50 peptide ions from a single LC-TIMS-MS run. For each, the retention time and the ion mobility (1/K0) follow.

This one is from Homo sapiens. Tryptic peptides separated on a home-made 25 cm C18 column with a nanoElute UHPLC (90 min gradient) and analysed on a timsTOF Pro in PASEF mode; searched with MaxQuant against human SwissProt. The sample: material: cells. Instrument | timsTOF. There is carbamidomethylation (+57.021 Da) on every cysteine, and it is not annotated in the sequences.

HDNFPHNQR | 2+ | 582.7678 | 6.5 min | 0.911
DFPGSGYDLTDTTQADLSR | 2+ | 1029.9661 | 54.4 min | 1.179
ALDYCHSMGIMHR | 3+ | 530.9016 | 28.8 min | 0.809
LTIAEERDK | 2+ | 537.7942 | 10.8 min | 0.906
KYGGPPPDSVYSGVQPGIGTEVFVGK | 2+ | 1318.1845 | 55.7 min | 1.336
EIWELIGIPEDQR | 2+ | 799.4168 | 76.9 min | 1.054
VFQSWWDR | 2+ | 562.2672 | 53.0 min | 0.878
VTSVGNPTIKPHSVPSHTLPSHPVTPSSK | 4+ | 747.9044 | 21.8 min | 1.037
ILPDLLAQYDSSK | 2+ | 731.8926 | 63.2 min | 1.034
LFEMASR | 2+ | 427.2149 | 29.5 min | 0.787
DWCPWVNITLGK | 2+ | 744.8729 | 78.8 min | 1.009
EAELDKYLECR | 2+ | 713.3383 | 36.2 min | 1.014
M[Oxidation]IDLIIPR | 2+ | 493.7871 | 54.5 min | 0.840
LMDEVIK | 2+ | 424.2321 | 29.4 min | 0.805
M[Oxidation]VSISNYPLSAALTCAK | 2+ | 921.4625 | 61.4 min | 1.157
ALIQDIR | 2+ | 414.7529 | 30.2 min | 0.791
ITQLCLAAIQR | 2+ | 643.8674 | 48.2 min | 0.958
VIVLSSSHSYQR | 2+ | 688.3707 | 19.6 min | 1.032
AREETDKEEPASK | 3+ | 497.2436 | 6.5 min | 0.797
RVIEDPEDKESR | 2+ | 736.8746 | 7.6 min | 1.056
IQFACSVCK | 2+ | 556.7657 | 26.8 min | 0.885
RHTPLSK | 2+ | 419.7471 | 5.3 min | 0.771
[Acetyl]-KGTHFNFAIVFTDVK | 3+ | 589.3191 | 70.4 min | 0.825
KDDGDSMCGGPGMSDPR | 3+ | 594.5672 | 13.6 min | 0.845
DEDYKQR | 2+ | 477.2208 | 6.8 min | 0.831
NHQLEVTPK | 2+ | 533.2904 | 9.4 min | 0.915
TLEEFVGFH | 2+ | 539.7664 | 55.6 min | 0.860
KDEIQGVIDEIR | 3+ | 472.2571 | 48.4 min | 0.757
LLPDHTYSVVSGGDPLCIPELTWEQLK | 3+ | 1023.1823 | 82.5 min | 1.069
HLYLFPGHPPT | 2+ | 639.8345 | 43.7 min | 0.972
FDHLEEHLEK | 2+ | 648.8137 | 17.1 min | 0.982
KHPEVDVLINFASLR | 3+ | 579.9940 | 61.1 min | 0.870
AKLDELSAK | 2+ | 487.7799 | 12.4 min | 0.845
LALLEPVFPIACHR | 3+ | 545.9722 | 72.3 min | 0.869
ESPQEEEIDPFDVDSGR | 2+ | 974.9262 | 52.2 min | 1.124
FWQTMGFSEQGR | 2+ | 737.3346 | 50.7 min | 1.012
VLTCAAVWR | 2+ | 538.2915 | 39.2 min | 0.874
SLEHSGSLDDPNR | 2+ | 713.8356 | 10.3 min | 0.977
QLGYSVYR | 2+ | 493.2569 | 26.6 min | 0.852
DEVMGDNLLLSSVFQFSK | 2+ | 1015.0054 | 89.0 min | 1.199
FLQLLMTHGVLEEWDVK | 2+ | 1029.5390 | 80.3 min | 1.283
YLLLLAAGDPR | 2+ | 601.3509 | 65.2 min | 0.957
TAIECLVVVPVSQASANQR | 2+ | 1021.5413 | 60.8 min | 1.197
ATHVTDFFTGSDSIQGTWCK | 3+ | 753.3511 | 57.4 min | 0.923
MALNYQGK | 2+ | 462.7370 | 18.9 min | 0.805
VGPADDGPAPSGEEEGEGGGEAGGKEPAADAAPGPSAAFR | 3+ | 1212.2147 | 34.6 min | 1.129
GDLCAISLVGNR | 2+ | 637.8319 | 47.9 min | 0.948
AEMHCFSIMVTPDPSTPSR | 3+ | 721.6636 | 49.8 min | 0.887
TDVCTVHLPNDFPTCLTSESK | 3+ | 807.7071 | 57.4 min | 0.956
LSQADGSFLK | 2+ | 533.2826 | 29.6 min | 0.872